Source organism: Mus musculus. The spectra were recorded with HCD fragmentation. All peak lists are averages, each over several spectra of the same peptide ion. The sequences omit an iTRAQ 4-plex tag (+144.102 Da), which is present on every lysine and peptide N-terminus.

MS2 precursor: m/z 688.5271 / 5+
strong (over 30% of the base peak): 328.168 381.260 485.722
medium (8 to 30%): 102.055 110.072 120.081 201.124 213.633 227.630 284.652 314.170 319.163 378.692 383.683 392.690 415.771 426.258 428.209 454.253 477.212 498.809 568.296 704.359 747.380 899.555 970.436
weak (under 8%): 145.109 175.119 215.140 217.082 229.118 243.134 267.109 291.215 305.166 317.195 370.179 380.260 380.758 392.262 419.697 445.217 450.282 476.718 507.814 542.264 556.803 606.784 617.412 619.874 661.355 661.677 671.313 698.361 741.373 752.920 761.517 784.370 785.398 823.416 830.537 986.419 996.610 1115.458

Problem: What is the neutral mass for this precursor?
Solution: That works out to 3437.599 Da: (m/z − 1.00728) × 5.

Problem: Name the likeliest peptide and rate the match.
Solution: {"TAHNSEADLEESFNEHELEPSS[+79.9663]PKTK": 0.98}

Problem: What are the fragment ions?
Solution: 291.215 (y1); 392.262 (y2); 761.517 (y4); 381.260 (y4^2); 556.803 (y7^2); 317.195 (b2); 454.253 (b3); 227.630 (b3^2); 568.296 (b4); 284.652 (b4^2); 328.168 (b5^2); 784.370 (b6); 392.690 (b6^2); 428.209 (b7^2); 970.436 (b8); 485.722 (b8^2); 542.264 (b9^2); 606.784 (b10^2); 671.313 (b11^2); 830.537 (y5-98); 415.771 (y5-98^2); 507.814 (y7-98^2); 319.163 (b5-18^2); 383.683 (b6-18^2); 419.697 (b7-17^2); 476.718 (b8-18^2); 477.212 (b8-17^2); 426.258 (a3); 201.124 (int(DL-28)); 215.140 (int(LE-28)); 217.082 (int(SE)); 229.118 (int(DL)); 243.134 (int(LE)); 267.109 (int(EH)); 102.055 (immonium E); 110.072 (immonium H); 120.081 (immonium F); 145.109 (tag ion)

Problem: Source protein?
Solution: PHD finger protein 6 (Phf6, Q9D4J7), residues 134 to 159.

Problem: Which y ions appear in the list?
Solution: y1, y2, y4 and y7.

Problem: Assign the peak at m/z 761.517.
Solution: The peak at m/z 761.517 is y4: the last 4 residues (PKTK), charge 1+.

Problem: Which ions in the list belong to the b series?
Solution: b2, b3, b4, b5, b6, b7, b8, b9, b10 and b11.